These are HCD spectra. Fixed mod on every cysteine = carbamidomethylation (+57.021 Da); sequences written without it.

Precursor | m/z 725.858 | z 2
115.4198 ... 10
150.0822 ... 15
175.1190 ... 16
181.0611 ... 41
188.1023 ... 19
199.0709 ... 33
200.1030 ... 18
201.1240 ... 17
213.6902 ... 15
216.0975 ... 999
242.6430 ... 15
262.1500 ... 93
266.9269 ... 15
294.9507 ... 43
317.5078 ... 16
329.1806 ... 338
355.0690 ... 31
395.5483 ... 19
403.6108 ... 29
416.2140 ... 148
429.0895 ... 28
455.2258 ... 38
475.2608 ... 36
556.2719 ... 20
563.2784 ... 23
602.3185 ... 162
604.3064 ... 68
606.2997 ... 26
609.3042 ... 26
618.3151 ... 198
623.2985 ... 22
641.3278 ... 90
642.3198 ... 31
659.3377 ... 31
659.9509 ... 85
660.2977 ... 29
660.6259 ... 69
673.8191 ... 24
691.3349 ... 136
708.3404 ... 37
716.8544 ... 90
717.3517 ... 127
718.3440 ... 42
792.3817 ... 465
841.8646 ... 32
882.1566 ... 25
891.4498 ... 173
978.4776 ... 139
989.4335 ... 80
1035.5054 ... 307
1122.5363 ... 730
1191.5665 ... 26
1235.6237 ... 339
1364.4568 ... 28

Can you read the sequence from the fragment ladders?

Neutral precursor mass: 1449.701 Da, from m/z 725.858 at charge 2+.

y-ion series, C-terminus onward, starting at 19.018 (water plus a proton):
y1 175.1190: +156.1012 = R
y2 262.1500: +87.0310 = S
y4 475.2608: +213.1108 = a mass that would fit G + R, or N + V
y5 604.3064: +129.0456 = E
y6 691.3349: +87.0285 = S
y7 792.3817: +101.0468 = T
y8 891.4498: +99.0681 = V
y9 978.4776: +87.0278 = S
y10 1035.5054: +57.0278 = G
y11 1122.5363: +87.0309 = S
y12 1235.6237: +113.0874 = L/I
Difference between MH+ and the last y ion: 215.09 = a mass that would fit N + T, or Q + S

b series, read from the N-terminus, beginning at a proton (1.007):
b2 216.0975: +215.0902 = a mass that would fit N + T, or Q + S
b3 329.1806: +113.0831 = L/I
b4 416.2140: +87.0334 = S
b? 659.3377: +243.1237 = a mass that would fit D + K, or R + S

Combined: <gap 215.0902>LSGSVTSE<gap 213.1108>SR. These steps give only the mass of each gap. L is written for L/I.

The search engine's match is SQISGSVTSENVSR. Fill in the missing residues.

215.0902: SQ, 215.091 by calculation
213.1108: NV, 213.111 by calculation
Whole peptide: calculated 1449.706 Da, measured 1449.701.

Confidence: 99%
What each peak is:
175.1190  y1+
188.1023  a2+
199.0709  b2-NH3+
201.1240  internal IS
216.0975  b2+
262.1500  y2+
329.1806  b3+
416.2140  b4+
455.2258  b5-H2O+
475.2608  y4+
604.3064  y5+
609.3042  y12-H2O++
618.3151  y12++
641.3278  b7-H2O+
659.3377  b7+
691.3349  y6+
716.8544  precursor-H2O++
717.3517  precursor-NH3++
792.3817  y7+
891.4498  y8+
978.4776  y9+
1035.5054  y10+
1122.5363  y11+
1235.6237  y12+